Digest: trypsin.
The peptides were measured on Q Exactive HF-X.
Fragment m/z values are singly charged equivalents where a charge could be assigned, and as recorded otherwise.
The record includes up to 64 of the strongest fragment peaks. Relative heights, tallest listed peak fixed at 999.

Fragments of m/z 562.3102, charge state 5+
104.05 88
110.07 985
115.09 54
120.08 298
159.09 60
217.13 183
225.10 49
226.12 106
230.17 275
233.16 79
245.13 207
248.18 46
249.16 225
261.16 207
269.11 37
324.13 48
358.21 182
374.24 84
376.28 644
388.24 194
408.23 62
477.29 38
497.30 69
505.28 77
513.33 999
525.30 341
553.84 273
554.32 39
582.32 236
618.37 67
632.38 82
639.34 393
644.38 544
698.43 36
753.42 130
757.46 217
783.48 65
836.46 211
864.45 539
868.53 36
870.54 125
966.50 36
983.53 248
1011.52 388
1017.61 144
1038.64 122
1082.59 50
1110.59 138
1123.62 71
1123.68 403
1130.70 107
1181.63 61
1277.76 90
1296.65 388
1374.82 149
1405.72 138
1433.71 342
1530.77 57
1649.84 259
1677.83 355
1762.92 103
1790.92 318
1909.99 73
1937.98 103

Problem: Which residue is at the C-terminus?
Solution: Lysine (K)

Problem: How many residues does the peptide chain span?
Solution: 21 residues in total.

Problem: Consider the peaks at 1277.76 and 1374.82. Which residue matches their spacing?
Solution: A gap of 97.06 fits proline (P), residue mass 97.05.

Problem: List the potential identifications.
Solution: {"(+229.16)-TGHGGPQFVADHPFLFLIMHK(+229.16)": "almost certain, 99%"}

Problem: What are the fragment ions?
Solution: y1 (376.28), y2 (513.33), y3 (644.38), y4 (757.46), y5 (870.54), y6 (1017.61), y7 (1130.70), y8 (1277.76), y9 (1374.82), b2 (388.24), b3 (525.30), b4 (582.32), b5 (639.34), b7 (864.45), b8 (1011.52), b9 (1110.59), b10 (1181.63), b11 (1296.65), b12 (1433.71), b13 (1530.77), b14 (1677.83), b15 (1790.92), b16 (1937.98), a3 (497.30), a4 (554.32), a7 (836.46), a8 (983.53), a9 (1082.59), a12 (1405.72), a14 (1649.84), a15 (1762.92), a16 (1909.99), int(PF-CO) (217.13), int(PQ) (226.12), int(FL-CO) (233.16), int(PF) (245.13), int(FL) (261.16), int(MH) (269.11), int(ADH) (324.13), int(PFL) (358.21), int(LFL) (374.24), int(FLF) (408.23), int(PFLF) (505.28), int(PFLFL) (618.37), Imm-M (104.05), Imm-H (110.07), Imm-F (120.08), intact tag (230.17)

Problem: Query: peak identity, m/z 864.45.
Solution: The ion observed at m/z 864.45 is b7. It represents the first 7 residues (TGHGGPQ), charge 1+.

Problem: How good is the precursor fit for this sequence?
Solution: The calculated value is m/z 562.3102, and the resulting error is 0.0 ppm.